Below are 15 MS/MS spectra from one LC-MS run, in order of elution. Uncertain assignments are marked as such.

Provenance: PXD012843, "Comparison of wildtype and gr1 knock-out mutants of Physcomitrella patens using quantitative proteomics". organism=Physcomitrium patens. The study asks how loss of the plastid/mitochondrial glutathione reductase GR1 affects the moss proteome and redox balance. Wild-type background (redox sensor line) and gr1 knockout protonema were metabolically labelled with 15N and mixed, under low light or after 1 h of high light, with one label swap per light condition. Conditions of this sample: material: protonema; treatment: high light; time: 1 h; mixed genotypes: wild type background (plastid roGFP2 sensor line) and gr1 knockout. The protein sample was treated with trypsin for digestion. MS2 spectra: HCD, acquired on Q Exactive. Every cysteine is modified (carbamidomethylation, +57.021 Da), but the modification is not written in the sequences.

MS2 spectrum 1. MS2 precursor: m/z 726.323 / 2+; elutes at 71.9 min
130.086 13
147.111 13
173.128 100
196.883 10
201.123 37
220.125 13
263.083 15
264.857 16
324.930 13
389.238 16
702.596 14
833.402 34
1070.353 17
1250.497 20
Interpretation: SIECQDEAEIEK selected as M+1 (70%)
Identified fragments:
ion	m/z
y1-17	130.086
y1	147.111
a2	173.128
b2	201.123
y3	389.238
y7	833.402
y10	1250.497

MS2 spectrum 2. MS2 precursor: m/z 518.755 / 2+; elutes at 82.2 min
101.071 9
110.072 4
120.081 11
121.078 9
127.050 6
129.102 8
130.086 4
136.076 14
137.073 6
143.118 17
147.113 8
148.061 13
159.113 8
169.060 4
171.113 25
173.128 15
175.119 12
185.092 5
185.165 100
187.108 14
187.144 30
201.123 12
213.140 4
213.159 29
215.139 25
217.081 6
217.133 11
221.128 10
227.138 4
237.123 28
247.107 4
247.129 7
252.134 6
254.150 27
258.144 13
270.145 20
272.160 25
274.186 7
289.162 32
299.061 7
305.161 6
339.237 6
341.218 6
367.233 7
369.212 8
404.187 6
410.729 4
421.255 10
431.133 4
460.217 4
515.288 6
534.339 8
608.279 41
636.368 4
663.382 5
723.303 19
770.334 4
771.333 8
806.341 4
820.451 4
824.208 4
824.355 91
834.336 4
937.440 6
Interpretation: VITDGFDGGR (99%)
Chemical formula: C44H69N13O16 | Bond coverage: 7 of 9 | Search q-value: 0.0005 | From protein: Rhodanese domain-containing protein (LOC112291749, A0A2K1JG14) | Order taken from the database: G5-F6
Identified fragments:
ion	m/z
immonium F	120.081
y1	175.119
a2	185.165
int(IT-28)	187.144
b2	213.159
int(IT)	215.139
int(TD)	217.081
y3	289.162
y4	404.187
y9-18^2	460.217
y6	608.279
y7	723.303
y8-18	806.341
y8	824.355
y9	937.440

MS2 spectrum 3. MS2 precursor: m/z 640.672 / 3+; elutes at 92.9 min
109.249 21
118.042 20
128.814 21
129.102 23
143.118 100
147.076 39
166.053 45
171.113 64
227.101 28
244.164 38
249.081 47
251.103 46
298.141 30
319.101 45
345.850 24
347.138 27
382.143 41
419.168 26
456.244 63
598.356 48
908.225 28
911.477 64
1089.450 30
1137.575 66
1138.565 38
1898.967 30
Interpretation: AVTPAETLPEPSEPEKPK (90%)
Chemical formula: C85H138N20O30 | Bond coverage: 5 of 17 | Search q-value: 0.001 | From protein: Uncharacterized protein (LOC112281545, A9TQB2) | Order taken from the database: A1-V2, T3-L8, P9-E10, P11-E13, P14-K16, P17-K18
Identified fragments:
ion	m/z
y1-18	129.102
a2	143.118
b2	171.113
int(PE)	227.101
y2	244.164
int(PAE)	298.141
y8^2	456.244
y5	598.356
y8	911.477
y10	1137.575

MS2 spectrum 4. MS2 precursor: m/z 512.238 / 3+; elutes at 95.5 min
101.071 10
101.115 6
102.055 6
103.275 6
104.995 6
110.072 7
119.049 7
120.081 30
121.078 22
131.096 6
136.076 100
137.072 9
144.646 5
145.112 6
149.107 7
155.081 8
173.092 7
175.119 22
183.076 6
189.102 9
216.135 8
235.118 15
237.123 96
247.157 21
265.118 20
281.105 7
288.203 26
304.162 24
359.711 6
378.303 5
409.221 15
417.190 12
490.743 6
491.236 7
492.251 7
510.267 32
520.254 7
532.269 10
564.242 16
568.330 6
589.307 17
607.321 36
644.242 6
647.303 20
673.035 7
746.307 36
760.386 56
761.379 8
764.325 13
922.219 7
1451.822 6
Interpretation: EAPHVDDYPTFSR selected as M+1 (90%)
Chemical formula: C68H96N18O23 | Bond coverage: 5 of 12 | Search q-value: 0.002 | From protein: Uncharacterized protein (LOC112273415, A0A7I4C2T0) | Order taken from the database: E1-D7, F11-S12
Identified fragments:
ion	m/z
a1	102.055
immonium H	110.072
immonium F	120.081
immonium Y	136.076
a2	173.092
y1	175.119
b2-18	183.076
int(PH)	235.118
y5^2	304.162
y3	409.221
b4-18	417.190
y4-18	492.251
y4	510.267
int(PHVDD)	564.242
y5-18	589.307
y5	607.321
b7-18	746.307
b7	764.325

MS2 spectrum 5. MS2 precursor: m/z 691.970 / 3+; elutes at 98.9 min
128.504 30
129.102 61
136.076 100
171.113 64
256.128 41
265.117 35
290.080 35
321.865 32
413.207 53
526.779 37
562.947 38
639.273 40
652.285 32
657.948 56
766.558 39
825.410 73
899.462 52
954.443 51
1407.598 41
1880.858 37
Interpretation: TPGTYEFYCEPHQGAGMK selected as M+1 (60%)
Identified fragments:
ion	m/z
y1-18	129.102
immonium Y	136.076
a2	171.113
b3	256.128
int(TY)	265.117
int(CE)	290.080
y8^2	413.207
y11^2	639.273
y17^3	657.948
y8	825.410
y9	954.443
y12-17	1407.598

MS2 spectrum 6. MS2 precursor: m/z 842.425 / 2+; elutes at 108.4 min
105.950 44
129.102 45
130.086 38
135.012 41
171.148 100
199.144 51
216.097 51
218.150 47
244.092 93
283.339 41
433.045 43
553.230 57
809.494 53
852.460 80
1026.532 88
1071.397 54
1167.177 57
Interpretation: VVNENTSSPYFQVAK selected as M+1 (90%)
Chemical formula: C75H115N19O25 | Bond coverage: 4 of 14 | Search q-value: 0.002 | From protein: PPIase cyclophilin-type domain-containing protein (LOC112293731, A0A2K1J9Z3) | Order taken from the database: N3-T6, P9-V13, A14-K15
Identified fragments:
ion	m/z
y1-18	129.102
y1-17	130.086
a2	171.148
b2	199.144
int(NT)	216.097
y2	218.150
int(NE)	244.092
y7	852.460
y9	1026.532

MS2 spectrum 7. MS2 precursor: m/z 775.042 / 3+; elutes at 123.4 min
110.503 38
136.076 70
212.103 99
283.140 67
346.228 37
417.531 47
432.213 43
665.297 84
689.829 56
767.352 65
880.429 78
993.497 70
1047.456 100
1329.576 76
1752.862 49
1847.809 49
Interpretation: HGWPTSTILPNAPTNEDEQSK selected as M+1 (60%)
Identified fragments:
ion	m/z
int(PN)	212.103
int(PNA)	283.140
y12^2	665.297
b7	767.352
b8	880.429
b9	993.497
y9	1047.456
y12	1329.576

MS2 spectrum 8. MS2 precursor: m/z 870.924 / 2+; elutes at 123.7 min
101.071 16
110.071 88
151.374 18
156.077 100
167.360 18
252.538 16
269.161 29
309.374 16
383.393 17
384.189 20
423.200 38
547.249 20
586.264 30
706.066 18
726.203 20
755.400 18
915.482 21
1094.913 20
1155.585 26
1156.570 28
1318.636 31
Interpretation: EGVHYGAGIGPGVYDIH (90%)
Chemical formula: C79H113N21O24 | Bond coverage: 6 of 16 | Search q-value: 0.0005 | Order taken from the database: E1-H4, G6-V13
Identified fragments:
ion	m/z
immonium H	110.071
y1	156.077
y2	269.161
y3	384.189
b4	423.200
y4	547.249
b5	586.264
y12	1155.585
y13	1318.636

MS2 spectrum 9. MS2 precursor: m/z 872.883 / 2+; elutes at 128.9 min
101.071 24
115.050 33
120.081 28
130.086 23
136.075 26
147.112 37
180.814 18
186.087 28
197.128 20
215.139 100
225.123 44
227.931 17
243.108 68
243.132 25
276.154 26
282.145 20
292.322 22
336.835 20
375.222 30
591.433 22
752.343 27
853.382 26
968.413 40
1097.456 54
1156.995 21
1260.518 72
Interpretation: ELGGQYEDTFDDVEK (99%)
Chemical formula: C75H109N17O31 | Bond coverage: 9 of 14 | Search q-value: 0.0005 | From protein: Chaperonin-like RbcX protein (LOC112290021, A0A2K1JP07) | Order taken from the database: E1-L2, G3-Q5, F10-D12
Identified fragments:
ion	m/z
immonium Q	101.071
int(GG)	115.050
immonium F	120.081
y1-17	130.086
immonium Y	136.075
y1	147.112
int(GQ)	186.087
a2	215.139
b2-18	225.123
int(GGQ)	243.108
b2	243.132
y2	276.154
b3-18	282.145
y3	375.222
y6	752.343
y7	853.382
y8	968.413
y9	1097.456
y10	1260.518

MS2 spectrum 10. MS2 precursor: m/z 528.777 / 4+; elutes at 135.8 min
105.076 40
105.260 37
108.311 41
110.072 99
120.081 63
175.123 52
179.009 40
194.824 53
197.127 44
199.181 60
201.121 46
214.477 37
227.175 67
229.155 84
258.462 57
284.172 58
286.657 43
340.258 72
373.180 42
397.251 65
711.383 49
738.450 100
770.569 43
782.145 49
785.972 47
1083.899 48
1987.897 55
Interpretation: TDRPM(+15.99)ETQLDAVDIILHK selected as M+1 (60%)
Identified fragments:
ion	m/z
immonium H	110.072
y2	284.172
int(IIL)	340.258
b3	373.180
y3	397.251
y6	738.450

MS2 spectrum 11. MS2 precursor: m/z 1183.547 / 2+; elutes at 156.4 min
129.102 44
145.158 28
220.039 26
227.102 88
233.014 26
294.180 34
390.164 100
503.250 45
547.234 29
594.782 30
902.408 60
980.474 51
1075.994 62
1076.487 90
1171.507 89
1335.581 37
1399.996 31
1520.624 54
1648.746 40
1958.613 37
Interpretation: DVPEYLKGEYPGDYGCDIFK selected as M+1 (90%)
Chemical formula: C108H153N23O35S | Bond coverage: 6 of 19 | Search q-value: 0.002 | Order taken from the database: D1-V2, P3-L6, G8-Y10, P11-D13, Y14-I18, F19-K20
Identified fragments:
ion	m/z
y1-18	129.102
y2	294.180
int(PEY)	390.164
int(PEYL)	503.250
y7	902.408
y18^2	1075.994
y18^2 iso1	1076.487
y10	1171.507
y13	1520.624
y14	1648.746

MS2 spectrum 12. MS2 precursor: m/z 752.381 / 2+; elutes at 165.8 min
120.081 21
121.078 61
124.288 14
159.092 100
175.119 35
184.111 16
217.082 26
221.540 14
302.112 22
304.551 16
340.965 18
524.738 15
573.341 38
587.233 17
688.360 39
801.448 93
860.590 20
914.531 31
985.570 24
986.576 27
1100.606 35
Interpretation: TDWDAIIDAEVVR selected as M+1 (99%)
Chemical formula: C66H103N17O23 | Bond coverage: 8 of 12 | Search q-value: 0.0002 | From protein: LHC-related protein (LOC112284025, A0A7I4FBL7) | Order taken from the database: T1-D2, A9-V12
Identified fragments:
ion	m/z
immonium W	159.092
y1	175.119
b2	217.082
int(DW)	302.112
y5	573.341
y6	688.360
y7	801.448
y8	914.531
y9	985.570
y9 iso1	986.576
y10	1100.606

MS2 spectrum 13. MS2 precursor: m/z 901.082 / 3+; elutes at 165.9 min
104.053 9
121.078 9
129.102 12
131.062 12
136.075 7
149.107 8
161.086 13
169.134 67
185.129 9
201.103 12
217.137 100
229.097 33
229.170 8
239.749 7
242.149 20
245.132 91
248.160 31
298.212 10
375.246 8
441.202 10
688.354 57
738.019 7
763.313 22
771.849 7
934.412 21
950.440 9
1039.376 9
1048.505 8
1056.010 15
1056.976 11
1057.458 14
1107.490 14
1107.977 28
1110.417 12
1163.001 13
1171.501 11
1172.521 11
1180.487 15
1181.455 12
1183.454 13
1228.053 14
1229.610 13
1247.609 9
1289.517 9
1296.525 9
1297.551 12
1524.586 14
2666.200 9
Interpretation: LMIQTMNPADEDKFDFDPLDDTK selected as M+2 (90%)
Chemical formula: C117H179N27O42S2 | Bond coverage: 8 of 22 | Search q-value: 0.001 | From protein: Catalase (LOC112295181, A9RDR1) | Order taken from the database: L1-M2, M6-N7, P8-D15, F16-D17, P18-D21, T22-K23
Identified fragments:
ion	m/z
immonium M	104.053
y1-18	129.102
a2	217.137
int(IQ)	242.149
b2	245.132
y2	248.160
int(DPLD)	441.202
y6	688.354
y16^2	934.412
y8	950.440
y18^2	1056.976
y19^2	1107.490
y20-17^2	1163.001
y20^2	1171.501
y21^2	1228.053

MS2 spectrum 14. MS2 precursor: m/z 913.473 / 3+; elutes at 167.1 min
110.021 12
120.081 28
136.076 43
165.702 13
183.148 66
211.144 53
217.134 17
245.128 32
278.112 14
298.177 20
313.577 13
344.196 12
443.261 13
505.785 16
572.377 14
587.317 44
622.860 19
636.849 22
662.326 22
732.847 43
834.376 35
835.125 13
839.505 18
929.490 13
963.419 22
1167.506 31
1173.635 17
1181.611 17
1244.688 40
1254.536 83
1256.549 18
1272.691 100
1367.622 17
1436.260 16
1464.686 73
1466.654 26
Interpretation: unidentified

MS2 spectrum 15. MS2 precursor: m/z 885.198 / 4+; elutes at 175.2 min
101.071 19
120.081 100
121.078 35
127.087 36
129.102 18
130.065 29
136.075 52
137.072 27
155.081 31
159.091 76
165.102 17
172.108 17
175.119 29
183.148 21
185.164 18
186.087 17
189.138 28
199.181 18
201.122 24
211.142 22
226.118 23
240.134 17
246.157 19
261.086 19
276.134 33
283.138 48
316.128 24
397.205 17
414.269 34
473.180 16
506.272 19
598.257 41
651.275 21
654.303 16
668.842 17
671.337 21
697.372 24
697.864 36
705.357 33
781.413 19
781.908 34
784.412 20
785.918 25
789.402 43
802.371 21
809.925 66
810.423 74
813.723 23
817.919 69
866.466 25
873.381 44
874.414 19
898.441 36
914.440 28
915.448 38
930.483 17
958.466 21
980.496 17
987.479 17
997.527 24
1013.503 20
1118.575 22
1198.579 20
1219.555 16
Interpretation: ISGINAEVM(+15.99)PGQWEFQIGPAGPLEVGDHVMIAR selected as M+3 (85%)
Chemical formula: C157H244N42O47S2 | Bond coverage: 11 of 32 | From protein: glutamine synthetase (LOC112273274, A0A2K1IW52) | Order taken from the database: I1-S2, G3-V8, M9-F15, P19-A20, G21-E24, G26-I31
Identified fragments:
ion	m/z
immonium Q	101.071
immonium F	120.081
immonium W	159.091
y1	175.119
b2	201.122
int(GPA)	226.118
b3-18	240.134
y2	246.157
y13^2	697.372
y15^2	781.413
y15^2 iso1	781.908
b8	784.412
y16^2	809.925
y16^2 iso1	810.423
y17^2	866.466
y8	898.441
b9-17	914.440
b9-17 iso1	915.448
y18^2	930.483
y9-17	980.496
y9	997.527